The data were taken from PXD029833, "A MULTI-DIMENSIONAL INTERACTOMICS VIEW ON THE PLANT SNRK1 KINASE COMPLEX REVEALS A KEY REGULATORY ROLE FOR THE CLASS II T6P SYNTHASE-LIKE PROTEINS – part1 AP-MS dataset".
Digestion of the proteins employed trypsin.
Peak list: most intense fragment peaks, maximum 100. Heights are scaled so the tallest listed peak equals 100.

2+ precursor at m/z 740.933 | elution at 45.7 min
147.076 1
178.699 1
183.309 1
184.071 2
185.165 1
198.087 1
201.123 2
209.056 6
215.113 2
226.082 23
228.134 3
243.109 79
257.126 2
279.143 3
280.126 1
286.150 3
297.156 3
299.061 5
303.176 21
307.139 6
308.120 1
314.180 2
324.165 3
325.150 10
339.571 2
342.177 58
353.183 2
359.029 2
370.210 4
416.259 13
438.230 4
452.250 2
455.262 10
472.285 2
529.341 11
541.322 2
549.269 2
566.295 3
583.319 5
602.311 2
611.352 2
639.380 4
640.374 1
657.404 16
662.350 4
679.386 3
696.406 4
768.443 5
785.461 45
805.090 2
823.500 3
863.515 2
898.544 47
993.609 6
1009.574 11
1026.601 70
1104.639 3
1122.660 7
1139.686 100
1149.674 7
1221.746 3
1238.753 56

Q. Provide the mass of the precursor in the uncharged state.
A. The m/z less the proton mass (1.00728), all multiplied by 2, is 1479.851 Da.

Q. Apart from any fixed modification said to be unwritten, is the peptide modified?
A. Nope.

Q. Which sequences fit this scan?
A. NQVLQLQQILRQ
Match probability: 0.99

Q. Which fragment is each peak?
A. 1139.686 is y9, 243.109 is b2, 1026.601 is y8, 342.177 is b3, 1238.753 is y10, 898.544 is y7, 785.461 is y6, 226.082 is b2-NH3, 303.176 is y2, 657.404 is y5, 416.259 is y3, 529.341 is y4, 1009.574 is y8-NH3, 325.150 is b3-NH3, 455.262 is b4, 1122.660 is y9-NH3, 768.443 is y6-NH3, 583.319 is b5, 696.406 is b6, 438.230 is b4-NH3, 370.210 is internal-QLQ, 566.295 is b5-NH3, 286.150 is y2-NH3, 228.134 is internal-QV, 324.165 is b3-H2O, 215.113 is a2, 314.180 is a3, 257.126 is internal-QQ, 147.076 is y1, 640.374 is y5-NH3

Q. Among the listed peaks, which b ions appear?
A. b2, b3, b4, b5 and b6.

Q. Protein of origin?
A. ESP1 (AXX17_At1g68120, A0A178W8Y4), residues 377 to 388; the same sequence is also encoded elsewhere (other genes: 3).